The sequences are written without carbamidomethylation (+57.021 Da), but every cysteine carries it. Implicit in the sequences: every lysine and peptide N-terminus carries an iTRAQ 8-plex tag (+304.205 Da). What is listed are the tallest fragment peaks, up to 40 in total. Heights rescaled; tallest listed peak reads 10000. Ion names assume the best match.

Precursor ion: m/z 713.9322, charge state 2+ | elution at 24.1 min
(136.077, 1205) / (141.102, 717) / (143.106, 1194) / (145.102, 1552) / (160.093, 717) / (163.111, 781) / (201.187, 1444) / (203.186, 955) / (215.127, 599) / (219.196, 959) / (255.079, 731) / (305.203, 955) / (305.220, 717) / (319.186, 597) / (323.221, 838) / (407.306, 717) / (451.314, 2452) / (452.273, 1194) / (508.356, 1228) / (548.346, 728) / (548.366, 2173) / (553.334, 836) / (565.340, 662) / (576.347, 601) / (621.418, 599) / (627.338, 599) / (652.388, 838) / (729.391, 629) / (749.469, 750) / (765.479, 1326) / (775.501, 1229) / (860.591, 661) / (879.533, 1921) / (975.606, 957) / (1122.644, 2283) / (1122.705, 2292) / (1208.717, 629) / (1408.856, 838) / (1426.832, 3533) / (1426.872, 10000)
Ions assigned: precursor 1426.872, y1 451.314, y2 548.366, b5 879.533, b4 765.479, y4 775.501, b1 452.273, y6 975.606, b3 652.388, b2 553.334
Candidate peptides:
1. FTVLNPK	98%
Mods: only the fixed ones; Elemental formula: C53[13C]14H111N15[15N]2O16; Calculated monoisotopic mass: 1425.8805 Da; Precursor error: -21.5 ppm; Intensity explained: 43%; Bond coverage: 6 of 6

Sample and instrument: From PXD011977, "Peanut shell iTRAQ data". The analysed material came from Arachis hypogaea. Experimental condition: run type: fraction series; material: shell; extract: high-pH reversed-phase peptide fraction; itraq channels: mixed treatment conditions. The digest was prepared with trypsin. Measurements were performed with TripleTOF 5600 as the instrument.